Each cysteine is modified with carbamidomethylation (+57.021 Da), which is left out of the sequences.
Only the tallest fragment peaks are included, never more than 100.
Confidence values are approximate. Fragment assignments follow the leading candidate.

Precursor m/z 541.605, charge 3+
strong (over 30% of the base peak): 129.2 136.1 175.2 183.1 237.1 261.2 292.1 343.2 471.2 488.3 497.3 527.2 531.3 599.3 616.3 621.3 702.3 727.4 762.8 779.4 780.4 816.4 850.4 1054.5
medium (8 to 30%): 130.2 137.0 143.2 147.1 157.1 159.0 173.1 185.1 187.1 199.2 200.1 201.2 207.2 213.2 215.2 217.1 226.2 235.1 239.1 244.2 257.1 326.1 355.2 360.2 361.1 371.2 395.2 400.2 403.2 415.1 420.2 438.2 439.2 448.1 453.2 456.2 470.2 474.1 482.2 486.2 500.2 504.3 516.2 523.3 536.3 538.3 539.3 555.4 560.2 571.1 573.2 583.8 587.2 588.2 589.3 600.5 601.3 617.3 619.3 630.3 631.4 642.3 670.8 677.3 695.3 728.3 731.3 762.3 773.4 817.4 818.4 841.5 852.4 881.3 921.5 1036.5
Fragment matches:
imm(Y)	136.1
y6	779.4
y5	616.3
b2-H2O	183.1
y4	488.3
y2	261.2
b7	702.3
y1-H2O	129.2
y7	850.4
b2	201.2
b5	474.1
y3	360.2
y1	147.1
b5-H2O	456.2
y4-H2O	470.2
b8	773.4
y8	921.5
y2-NH3	244.2
y9	1036.5
y5 13C	617.3
b10²⁺	504.3
b6	587.2
Sequence: ISGSELDAAYQQVNK (prob. 99%)
PTMs: none; Formula: C69H111N19O26; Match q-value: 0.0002; Source protein: Histidinol dehydrogenase (hisD, Q110G8); Taxon: Trichodesmium erythraeum; Neutral mass: 1621.793 Da

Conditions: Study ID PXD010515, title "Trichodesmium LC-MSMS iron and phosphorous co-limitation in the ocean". Origin (species): Trichodesmium erythraeum IMS101. Recorded for this sample: strain: IMS101. The digesting enzyme was trypsin. Run on Orbitrap Fusion. Expect fragment mass errors of up to 0.5 m/z.